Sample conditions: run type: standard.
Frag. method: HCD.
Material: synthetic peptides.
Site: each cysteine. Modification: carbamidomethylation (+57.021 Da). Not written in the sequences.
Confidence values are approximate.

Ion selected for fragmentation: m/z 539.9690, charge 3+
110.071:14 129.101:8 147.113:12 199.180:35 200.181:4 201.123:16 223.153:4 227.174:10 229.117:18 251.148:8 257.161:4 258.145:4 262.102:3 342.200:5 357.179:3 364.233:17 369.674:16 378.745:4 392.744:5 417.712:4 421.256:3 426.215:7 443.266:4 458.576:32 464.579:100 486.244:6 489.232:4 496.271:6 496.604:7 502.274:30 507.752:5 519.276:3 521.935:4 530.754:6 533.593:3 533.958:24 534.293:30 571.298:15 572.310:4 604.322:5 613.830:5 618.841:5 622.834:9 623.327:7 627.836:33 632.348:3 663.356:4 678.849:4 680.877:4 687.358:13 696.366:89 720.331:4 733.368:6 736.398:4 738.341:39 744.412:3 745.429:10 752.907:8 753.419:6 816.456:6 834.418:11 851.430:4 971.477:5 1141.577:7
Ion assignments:
147.113 y1
604.322 y5
733.368 y6
834.418 y7
417.712 y7²⁺
971.477 y8
486.244 y8²⁺
1141.577 y10
571.298 y10²⁺
627.836 y11²⁺
696.366 y12²⁺
464.579 y12³⁺
752.907 y13²⁺
502.274 y13³⁺
227.174 b2
364.233 b3
392.744 b7²⁺
443.266 b8²⁺
572.310 b10²⁺
622.834 b11²⁺
736.398 b13²⁺
129.101 y1-H2O
257.161 y2-H2O
258.145 y2-NH3
687.358 y12-H2O²⁺
613.830 b11-H2O²⁺
663.356 b12-H2O²⁺
199.180 a2
534.293 parent-NH3³⁺
201.123 internal TV
223.153 internal IH-CO
251.148 internal IH
421.256 internal IHIG
110.071 Imm-H
ID: IIHIGIHTEETVQK [very high]
Elemental formula: C72H120N20O22; Theoretical neutral mass: 1616.8886 Da; Precursor error: -2.1 ppm; Cleavages seen: 11 of 13